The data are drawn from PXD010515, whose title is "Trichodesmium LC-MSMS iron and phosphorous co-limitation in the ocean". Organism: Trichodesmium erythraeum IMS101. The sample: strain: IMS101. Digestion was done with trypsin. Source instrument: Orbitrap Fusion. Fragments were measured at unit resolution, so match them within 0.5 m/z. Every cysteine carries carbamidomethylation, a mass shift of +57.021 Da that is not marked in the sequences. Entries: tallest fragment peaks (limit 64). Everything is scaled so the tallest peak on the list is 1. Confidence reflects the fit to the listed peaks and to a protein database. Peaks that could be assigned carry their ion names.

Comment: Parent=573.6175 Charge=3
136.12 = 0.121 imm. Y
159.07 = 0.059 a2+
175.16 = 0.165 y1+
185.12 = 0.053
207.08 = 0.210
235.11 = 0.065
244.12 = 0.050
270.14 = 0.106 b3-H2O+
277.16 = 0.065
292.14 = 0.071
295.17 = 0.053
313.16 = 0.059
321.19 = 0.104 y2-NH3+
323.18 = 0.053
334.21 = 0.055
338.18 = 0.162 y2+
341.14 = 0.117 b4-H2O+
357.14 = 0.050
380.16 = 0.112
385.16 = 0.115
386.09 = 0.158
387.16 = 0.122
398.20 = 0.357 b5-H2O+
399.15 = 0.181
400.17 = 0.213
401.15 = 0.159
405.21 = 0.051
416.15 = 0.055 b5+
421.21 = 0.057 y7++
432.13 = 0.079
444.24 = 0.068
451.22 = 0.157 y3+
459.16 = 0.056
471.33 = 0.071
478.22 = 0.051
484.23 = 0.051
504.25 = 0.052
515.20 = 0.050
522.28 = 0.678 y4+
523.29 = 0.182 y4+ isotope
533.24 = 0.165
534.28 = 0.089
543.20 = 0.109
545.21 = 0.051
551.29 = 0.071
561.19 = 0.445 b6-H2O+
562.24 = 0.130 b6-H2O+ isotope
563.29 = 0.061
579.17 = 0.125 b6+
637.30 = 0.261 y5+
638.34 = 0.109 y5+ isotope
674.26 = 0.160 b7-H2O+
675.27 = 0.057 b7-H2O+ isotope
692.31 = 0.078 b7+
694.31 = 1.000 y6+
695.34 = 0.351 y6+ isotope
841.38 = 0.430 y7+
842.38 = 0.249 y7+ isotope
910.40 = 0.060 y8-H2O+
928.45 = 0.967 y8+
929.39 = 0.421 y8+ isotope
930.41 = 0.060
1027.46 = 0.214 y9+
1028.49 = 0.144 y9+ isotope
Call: EGTAGYIVSFGDALYR (99%)
Mods: none
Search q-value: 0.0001